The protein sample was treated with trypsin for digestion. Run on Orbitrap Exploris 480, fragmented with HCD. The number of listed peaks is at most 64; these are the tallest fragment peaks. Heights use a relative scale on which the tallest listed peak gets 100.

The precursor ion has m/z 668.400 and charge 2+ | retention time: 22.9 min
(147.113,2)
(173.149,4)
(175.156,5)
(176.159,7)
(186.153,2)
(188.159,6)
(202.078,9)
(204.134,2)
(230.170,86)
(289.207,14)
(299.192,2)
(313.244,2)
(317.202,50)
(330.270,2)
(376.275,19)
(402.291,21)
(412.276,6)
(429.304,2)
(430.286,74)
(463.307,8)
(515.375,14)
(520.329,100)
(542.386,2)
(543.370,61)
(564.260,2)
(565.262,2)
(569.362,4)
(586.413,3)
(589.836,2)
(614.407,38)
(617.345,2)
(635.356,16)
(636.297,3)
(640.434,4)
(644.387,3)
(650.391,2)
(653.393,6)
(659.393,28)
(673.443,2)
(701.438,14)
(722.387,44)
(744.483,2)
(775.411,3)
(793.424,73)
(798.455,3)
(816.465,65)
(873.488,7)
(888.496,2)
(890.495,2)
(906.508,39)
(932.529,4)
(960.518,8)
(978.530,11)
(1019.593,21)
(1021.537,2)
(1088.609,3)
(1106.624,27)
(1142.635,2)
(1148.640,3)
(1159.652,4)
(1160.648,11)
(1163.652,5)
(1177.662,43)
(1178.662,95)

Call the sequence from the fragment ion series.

Precursor record: m/z 668.400 | charge 2+ | neutral mass 1334.785 Da.

y ladder, read from the C-terminal end, beginning with water plus a proton (19.018):
y1 376.275: +357.257 = K(+229.16)
y2 463.307: +87.032 = S
y3 520.329: +57.022 = G
y4 635.356: +115.027 = D
y5 722.387: +87.031 = S
y6 793.424: +71.037 = A
y7 906.508: +113.084 = L/I
y8 1019.593: +113.085 = L/I
Between the last y ion and the whole peptide (MH+): 316.20 = S with the terminal +229.16

Stepping through the b ions from the N-terminus, beginning from a proton (1.007):
b1 317.202: +316.195 = S with the terminal +229.16
b2 430.286: +113.084 = L/I
b3 543.370: +113.084 = L/I
b4 614.407: +71.037 = A
b5 701.438: +87.031 = S
b6 816.465: +115.027 = D
b7 873.488: +57.023 = G
b8 960.518: +87.030 = S
Whole peptide (MH+, less water) minus the last b ion: 357.26 = K(+229.16)

The spectrum matches (tmt)-SLIASDGSK(tmt), whose calculated mass is 1334.781 Da. The steps do not tell L from I, so the letters chosen there are not shown by the ladders.

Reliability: 99%
Peaks accounted for: intact tag 230.170 | a1 289.207 | b1 317.202 | y1 376.275 | a2 402.291 | b2-18 412.276 | b2 430.286 | y2 463.307 | a3 515.375 | y3 520.329 | b3 543.370 | a4 586.413 | b4 614.407 | y4-18 617.345 | y4 635.356 | parent-18^2 659.393 | a5 673.443 | b5 701.438 | y5 722.387 | y6-18 775.411 | y6 793.424 | b6-18 798.455 | b6 816.465 | b7 873.488 | y7-18 888.496 | y7 906.508 | a8 932.529 | b8 960.518 | y8 1019.593